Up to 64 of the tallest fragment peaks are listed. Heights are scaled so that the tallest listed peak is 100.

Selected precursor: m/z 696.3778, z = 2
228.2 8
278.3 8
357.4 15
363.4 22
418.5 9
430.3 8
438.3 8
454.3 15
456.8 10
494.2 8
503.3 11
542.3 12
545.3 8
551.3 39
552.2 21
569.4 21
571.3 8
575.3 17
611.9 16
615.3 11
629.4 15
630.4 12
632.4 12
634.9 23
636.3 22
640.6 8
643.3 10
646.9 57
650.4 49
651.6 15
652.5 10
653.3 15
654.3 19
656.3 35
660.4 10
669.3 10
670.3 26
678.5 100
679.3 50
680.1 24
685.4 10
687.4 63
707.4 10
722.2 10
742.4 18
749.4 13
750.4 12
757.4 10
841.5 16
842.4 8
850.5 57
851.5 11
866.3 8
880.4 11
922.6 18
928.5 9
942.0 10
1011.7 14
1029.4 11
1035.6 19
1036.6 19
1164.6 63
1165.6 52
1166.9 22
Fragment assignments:
mz,ion
228.2,b2
454.3,b4-NH3
542.3,b5
551.3,y5
632.4,y6-H2O
643.3,b6
646.9,y12++
650.4,y6
651.6,y6 isotope
687.4,precursor-H2O++
742.4,b7
749.4,y7
841.5,b8
842.4,b8 isotope
850.5,y8
851.5,y8 isotope
928.5,b9
1035.6,y10
1164.6,y11
1165.6,y11 isotope
Peptide call: VKENATVVSTSTR
Chance of being right: 99%
Modifications: none
Calculated monoisotopic mass: 1390.7416 Da
Precursor mass error: -0.4 ppm
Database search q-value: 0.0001
Observed mass: 1390.741 Da

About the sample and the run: Organisms in this study: Bathymodiolus thermophilus and Bathymodiolus azoricus. The sample: material: gill tissue. enzyme=trypsin. Fragment m/z values are accurate only to about 0.5.